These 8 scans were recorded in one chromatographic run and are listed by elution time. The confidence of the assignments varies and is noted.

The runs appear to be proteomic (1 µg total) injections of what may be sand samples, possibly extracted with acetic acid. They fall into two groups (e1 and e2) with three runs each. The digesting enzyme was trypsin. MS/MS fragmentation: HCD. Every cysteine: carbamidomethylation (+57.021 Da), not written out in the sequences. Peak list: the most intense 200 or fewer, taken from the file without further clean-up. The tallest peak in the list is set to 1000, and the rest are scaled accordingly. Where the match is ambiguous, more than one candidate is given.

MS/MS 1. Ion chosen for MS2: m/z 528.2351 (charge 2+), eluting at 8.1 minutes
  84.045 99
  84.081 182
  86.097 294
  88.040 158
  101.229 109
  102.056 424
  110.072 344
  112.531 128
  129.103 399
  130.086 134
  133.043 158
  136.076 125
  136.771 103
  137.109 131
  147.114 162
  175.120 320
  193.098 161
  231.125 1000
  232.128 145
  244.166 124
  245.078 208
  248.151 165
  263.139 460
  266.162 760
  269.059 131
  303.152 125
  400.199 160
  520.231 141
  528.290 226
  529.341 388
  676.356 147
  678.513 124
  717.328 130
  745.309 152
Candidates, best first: no peptide assigned

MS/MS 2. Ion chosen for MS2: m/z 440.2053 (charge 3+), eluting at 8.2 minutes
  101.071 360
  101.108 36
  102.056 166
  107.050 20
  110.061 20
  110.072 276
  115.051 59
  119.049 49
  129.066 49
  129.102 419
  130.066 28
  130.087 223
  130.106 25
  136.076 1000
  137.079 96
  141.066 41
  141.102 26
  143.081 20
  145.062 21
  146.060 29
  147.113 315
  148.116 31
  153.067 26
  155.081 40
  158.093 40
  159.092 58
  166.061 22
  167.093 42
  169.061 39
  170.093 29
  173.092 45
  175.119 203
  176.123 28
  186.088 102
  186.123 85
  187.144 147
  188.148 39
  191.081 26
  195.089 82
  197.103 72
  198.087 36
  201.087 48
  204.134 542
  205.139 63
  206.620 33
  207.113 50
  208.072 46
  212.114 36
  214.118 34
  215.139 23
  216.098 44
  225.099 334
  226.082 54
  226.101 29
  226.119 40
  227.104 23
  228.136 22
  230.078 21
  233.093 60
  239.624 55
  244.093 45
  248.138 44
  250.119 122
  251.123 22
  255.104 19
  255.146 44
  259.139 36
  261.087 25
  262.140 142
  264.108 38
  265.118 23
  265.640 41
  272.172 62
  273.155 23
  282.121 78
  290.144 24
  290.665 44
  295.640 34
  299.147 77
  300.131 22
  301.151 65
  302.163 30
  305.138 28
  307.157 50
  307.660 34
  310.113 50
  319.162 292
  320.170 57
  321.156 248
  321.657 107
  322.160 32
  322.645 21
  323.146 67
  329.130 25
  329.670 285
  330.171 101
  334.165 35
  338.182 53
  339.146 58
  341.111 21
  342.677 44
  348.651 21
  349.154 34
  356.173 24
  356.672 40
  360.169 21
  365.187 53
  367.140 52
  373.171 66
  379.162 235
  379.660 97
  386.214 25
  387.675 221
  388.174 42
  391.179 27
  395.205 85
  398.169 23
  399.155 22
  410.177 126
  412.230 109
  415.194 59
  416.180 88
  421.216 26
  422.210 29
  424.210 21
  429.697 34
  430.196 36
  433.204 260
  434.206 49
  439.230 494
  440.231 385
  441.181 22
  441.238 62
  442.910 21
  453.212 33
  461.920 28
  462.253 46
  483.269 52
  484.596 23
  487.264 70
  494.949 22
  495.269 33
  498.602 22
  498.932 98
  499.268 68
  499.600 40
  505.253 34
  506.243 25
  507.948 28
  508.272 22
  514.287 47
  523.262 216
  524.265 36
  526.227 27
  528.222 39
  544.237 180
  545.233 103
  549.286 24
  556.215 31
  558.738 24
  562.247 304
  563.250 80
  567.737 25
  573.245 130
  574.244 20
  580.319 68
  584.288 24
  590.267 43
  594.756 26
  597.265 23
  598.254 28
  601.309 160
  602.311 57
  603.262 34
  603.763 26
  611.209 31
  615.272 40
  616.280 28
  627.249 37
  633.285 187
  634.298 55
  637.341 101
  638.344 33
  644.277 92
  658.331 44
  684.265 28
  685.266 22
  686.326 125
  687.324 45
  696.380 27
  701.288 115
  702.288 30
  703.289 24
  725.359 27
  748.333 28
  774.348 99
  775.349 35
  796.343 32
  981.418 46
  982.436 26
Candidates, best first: unassigned

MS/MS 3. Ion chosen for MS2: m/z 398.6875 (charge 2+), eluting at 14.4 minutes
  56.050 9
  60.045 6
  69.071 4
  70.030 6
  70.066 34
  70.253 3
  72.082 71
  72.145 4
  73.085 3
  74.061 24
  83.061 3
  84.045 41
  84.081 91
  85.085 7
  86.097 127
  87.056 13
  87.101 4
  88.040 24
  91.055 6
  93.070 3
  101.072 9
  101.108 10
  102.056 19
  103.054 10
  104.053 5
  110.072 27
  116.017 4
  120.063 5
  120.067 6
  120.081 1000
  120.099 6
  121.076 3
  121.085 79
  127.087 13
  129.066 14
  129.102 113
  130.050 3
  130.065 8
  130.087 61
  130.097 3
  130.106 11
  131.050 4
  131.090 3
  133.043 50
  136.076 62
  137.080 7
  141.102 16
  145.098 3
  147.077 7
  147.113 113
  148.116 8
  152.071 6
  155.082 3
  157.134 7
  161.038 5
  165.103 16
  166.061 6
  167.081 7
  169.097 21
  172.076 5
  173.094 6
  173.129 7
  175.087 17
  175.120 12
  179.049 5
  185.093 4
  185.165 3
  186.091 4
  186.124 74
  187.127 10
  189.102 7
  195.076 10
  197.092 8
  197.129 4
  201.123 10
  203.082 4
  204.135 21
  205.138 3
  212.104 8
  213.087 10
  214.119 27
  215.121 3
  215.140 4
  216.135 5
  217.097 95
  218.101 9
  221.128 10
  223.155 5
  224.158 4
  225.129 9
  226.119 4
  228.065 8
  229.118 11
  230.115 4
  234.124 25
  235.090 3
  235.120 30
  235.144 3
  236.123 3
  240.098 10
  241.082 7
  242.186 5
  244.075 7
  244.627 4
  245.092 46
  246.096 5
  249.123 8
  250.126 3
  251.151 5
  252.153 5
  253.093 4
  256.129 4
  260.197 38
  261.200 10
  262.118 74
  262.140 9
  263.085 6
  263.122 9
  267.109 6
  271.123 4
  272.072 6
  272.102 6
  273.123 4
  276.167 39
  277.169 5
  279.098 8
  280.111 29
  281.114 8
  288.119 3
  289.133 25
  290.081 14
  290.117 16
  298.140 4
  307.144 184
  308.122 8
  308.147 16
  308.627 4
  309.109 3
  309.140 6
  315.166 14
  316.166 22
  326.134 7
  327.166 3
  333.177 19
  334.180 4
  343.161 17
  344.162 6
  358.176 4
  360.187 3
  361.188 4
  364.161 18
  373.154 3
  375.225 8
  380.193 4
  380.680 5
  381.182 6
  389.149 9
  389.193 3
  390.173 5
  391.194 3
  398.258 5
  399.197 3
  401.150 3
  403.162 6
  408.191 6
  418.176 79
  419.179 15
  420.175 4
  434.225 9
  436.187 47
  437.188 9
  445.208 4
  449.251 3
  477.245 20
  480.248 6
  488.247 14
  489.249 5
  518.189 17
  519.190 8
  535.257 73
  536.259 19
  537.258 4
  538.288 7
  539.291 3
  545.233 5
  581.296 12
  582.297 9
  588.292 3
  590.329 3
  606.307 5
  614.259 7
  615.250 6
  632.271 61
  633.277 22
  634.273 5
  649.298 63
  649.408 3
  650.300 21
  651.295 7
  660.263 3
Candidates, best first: none found

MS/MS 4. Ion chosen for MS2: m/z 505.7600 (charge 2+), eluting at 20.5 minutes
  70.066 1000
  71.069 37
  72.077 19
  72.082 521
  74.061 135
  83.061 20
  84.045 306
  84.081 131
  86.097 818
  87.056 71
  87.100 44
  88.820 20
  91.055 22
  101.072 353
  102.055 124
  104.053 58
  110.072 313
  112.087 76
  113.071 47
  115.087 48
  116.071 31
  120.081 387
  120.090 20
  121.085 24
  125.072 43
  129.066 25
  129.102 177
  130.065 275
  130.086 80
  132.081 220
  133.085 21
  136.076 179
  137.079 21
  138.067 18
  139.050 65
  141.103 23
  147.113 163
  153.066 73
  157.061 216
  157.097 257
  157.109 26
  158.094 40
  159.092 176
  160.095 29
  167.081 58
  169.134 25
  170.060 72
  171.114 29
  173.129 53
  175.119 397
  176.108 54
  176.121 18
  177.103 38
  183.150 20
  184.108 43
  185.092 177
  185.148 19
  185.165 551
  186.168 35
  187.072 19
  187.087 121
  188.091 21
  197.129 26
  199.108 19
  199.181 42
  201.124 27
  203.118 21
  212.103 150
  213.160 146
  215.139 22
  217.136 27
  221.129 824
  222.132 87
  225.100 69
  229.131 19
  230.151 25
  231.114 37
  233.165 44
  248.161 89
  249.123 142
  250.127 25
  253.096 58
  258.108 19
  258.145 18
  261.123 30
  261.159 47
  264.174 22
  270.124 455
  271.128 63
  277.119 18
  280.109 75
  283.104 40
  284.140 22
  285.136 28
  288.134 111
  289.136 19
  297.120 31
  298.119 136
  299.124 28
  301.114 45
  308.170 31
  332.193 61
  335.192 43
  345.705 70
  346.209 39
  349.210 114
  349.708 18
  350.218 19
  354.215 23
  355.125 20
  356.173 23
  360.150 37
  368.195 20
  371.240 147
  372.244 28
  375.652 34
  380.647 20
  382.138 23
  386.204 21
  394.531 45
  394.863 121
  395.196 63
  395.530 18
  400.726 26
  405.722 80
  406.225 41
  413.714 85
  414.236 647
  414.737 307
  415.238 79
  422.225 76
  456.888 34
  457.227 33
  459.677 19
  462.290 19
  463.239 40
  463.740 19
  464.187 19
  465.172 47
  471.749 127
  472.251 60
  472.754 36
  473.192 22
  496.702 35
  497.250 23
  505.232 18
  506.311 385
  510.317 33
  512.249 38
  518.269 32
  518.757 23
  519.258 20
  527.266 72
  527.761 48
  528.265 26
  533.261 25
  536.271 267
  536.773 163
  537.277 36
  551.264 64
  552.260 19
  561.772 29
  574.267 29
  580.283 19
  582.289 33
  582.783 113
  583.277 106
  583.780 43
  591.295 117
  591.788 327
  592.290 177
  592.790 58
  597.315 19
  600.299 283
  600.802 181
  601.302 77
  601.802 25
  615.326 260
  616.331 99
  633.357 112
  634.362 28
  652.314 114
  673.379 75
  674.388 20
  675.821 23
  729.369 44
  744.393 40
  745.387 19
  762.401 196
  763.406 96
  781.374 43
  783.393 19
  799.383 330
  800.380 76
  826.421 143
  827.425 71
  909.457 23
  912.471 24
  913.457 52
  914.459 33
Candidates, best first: {"PSPNPWGQK": "tentative, 40%", "TFEKCAVR": "speculative, 20%", "another sequence or form": "tentative, 40%"}
The fragments do not clearly separate these candidates.
Assigned peaks (top candidate): 147.113: y1 | 332.193: y3 | 518.269: y4 | 615.326: y5 | 308.170: y5(2+) | 729.369: y6 | 826.421: y7 | 413.714: y7(2+) | 913.457: y8 | 457.227: y8(2+) | 185.092: b2 | 129.102: y1-H2O | 130.086: y1-NH3 | 258.145: y2-NH3 | 167.081: b2-H2O | 157.097: a2 | 70.066: immonium P | 84.045: immonium Q-NH3 | 84.081: immonium K-NH3 | 87.056: immonium N | 101.072: immonium Q | 159.092: immonium W | 71.069: immonium P+i | 160.095: immonium W+i | 616.331: y5+i | 827.425: y7+i | 914.459: y8+i

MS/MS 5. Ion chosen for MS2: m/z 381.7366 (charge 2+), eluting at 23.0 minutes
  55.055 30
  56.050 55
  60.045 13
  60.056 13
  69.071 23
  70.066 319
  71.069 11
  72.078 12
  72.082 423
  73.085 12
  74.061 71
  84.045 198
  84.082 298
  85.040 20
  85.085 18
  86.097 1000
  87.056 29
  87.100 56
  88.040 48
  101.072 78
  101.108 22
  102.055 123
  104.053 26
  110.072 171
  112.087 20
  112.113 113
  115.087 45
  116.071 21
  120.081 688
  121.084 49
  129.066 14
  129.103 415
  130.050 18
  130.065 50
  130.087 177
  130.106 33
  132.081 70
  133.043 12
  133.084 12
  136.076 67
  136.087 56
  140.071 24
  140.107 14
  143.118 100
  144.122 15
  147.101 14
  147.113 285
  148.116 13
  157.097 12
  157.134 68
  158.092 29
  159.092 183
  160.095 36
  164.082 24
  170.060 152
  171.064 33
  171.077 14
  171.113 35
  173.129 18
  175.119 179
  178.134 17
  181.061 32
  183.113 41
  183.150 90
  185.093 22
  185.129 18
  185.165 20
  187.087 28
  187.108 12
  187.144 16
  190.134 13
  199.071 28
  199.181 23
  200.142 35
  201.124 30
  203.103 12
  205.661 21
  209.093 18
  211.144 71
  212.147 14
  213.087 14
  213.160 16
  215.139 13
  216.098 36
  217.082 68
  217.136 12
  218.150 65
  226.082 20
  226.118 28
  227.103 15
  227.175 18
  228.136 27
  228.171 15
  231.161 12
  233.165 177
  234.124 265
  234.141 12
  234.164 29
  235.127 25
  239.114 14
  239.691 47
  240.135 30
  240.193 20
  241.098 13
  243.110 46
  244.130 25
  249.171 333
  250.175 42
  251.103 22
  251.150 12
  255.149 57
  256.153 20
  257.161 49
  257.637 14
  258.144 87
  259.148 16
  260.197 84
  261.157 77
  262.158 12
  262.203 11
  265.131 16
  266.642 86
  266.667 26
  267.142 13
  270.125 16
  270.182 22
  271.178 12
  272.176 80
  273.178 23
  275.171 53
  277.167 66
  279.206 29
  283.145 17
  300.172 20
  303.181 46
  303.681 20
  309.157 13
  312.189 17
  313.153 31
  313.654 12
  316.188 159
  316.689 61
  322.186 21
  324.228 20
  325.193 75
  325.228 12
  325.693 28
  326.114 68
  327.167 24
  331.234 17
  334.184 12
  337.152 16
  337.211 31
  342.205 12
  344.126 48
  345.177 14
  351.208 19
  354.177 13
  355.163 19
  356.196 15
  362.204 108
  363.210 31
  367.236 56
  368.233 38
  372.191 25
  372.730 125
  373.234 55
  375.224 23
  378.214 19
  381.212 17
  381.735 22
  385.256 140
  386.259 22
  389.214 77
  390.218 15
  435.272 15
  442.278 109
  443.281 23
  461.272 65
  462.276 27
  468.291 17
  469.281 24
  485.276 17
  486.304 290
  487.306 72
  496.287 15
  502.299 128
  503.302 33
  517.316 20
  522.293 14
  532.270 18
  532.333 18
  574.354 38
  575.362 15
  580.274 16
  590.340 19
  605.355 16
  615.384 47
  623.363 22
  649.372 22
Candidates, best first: no peptide assigned

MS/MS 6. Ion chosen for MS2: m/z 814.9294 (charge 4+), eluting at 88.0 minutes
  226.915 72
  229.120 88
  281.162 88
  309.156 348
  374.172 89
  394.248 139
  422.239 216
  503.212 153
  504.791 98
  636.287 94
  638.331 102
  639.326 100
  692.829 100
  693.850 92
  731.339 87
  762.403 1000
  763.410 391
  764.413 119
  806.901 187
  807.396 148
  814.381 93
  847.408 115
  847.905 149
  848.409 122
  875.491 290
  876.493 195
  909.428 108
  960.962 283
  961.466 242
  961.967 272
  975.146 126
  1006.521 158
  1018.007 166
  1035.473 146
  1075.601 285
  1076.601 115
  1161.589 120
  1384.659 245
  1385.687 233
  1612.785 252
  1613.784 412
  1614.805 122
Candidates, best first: not identified

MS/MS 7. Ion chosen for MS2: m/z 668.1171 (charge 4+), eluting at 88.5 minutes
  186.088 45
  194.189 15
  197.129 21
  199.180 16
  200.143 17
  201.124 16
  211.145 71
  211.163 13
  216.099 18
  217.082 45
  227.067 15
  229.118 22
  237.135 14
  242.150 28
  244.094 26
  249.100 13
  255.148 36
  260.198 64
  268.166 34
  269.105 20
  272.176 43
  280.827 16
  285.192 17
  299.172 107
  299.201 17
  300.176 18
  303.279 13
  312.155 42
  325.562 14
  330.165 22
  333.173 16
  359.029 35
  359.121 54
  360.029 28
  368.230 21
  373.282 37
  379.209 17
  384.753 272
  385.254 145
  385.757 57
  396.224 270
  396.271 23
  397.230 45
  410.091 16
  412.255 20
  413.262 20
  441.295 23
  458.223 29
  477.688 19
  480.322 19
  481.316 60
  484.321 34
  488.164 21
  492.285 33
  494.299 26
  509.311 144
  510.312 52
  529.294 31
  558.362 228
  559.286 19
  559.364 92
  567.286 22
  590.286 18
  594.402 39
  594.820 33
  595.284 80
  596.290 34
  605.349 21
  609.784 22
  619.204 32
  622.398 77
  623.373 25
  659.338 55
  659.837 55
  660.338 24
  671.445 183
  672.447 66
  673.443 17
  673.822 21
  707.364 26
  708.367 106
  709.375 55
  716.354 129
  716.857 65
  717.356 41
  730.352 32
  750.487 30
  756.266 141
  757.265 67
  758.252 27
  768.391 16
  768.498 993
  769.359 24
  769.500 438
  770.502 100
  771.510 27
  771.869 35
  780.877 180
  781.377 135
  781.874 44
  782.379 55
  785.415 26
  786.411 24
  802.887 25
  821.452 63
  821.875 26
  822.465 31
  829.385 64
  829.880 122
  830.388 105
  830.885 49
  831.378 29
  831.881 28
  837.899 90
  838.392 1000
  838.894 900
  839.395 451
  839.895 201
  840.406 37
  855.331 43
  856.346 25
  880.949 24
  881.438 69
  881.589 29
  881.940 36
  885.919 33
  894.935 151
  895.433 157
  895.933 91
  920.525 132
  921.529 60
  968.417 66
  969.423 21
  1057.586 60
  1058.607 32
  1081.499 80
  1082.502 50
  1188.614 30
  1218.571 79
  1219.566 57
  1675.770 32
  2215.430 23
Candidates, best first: {"NTIQHILVHMENEDILPLGQILK via the M+1 peak": "good, 90%"}
Assigned peaks: 260.198: y2 | 373.282: y3 | 558.362: y5 | 671.445: y6 | 768.498: y7 | 384.753: y7(2+) | 881.589: y8 | 441.295: y8(2+) | 216.099: b2 | 837.899: b14(2+) | 312.155: b3-NH3 | 771.869: b13-NH3(2+) | 829.385: b14-NH3(2+) | 268.166: int. PLG | 299.172: int. LGQ | 359.121: int. NED | 379.209: int. IQH | 396.224: int. PLGQ | 412.255: int. LGQI | 488.164: int. ENED | 509.311: int. PLGQI | 300.176: int. LGQ+i | 385.254: y7(2+)+i | 385.757: y7(2+)+2i | 397.230: int. PLGQ+i | 510.312: int. PLGQI+i | 559.364: y5+i | 672.447: y6+i | 769.500: y7+i | 770.502: y7+2i | 771.510: y7+3i | 829.880: b14-NH3(2+)+i | 830.388: b14-NH3(2+)+2i | 830.885: b14-NH3(2+)+3i

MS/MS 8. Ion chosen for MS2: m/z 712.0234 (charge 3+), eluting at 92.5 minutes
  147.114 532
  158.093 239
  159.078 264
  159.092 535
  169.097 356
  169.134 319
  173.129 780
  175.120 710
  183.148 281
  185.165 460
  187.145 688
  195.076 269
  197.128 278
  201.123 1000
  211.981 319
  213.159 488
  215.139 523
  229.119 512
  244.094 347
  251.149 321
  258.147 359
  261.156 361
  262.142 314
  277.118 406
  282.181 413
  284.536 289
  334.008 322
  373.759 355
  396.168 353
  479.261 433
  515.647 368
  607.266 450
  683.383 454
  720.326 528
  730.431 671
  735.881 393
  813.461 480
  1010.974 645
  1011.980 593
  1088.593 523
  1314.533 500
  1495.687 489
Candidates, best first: no reliable match